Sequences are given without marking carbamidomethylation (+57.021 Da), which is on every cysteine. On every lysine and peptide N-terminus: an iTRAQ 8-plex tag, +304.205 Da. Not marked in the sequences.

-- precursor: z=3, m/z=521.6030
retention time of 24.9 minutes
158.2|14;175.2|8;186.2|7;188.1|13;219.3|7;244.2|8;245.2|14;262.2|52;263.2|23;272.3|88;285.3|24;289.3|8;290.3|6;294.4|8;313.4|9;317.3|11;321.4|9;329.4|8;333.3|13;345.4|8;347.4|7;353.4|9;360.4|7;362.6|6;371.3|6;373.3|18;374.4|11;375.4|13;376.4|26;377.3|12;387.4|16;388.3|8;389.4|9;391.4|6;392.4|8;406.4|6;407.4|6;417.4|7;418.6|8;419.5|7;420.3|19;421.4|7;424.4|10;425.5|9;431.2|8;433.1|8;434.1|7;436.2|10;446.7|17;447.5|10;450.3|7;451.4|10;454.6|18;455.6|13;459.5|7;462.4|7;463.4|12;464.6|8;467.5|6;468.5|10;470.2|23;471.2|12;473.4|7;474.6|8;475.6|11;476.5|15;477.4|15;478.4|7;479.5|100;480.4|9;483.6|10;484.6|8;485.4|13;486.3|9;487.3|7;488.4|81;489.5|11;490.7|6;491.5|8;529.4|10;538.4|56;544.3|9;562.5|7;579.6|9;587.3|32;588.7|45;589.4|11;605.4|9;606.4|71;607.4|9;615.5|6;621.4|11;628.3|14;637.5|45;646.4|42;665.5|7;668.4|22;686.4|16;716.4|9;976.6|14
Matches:
1. ATEPGSEVTDPR [confident]
Chemical formula: C58[13C]7H107N18[15N]O25
Calculated monoisotopic mass: 1561.7891 Da
From protein: DNA-directed RNA polymerase I subunit RPA34 (Polr1g, A6J8M5)
Position in protein: 415-426
Neutral mass: 1561.787 Da
Order taken from the database: T2-E3, P4-S6
Peak annotations:
175.2: y_1
272.3: y_2
387.4: y_3
488.4: y_4
587.3: y_5
294.4: y_5++
716.4: y_6
479.5: y_9++
376.4: b_1
606.4: b_3
424.4: b_6++
976.6: b_7
538.4: b_8++
588.7: b_9++
646.4: b_10++
158.2: y_1-NH3
637.5: b_10-H2O++
489.5: y_4 isotope
607.4: b_3 isotope

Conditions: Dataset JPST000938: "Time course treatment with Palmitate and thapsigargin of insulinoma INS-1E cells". Derived from Rattus rattus. Conditions of this sample: material: INS-1E insulinoma cells; strain: INS-1E. Proteins were digested with trypsin. Instrument: LTQ Orbitrap Velos; fragmentation: CID. The fragment scans are low resolution (about ±0.5 m/z).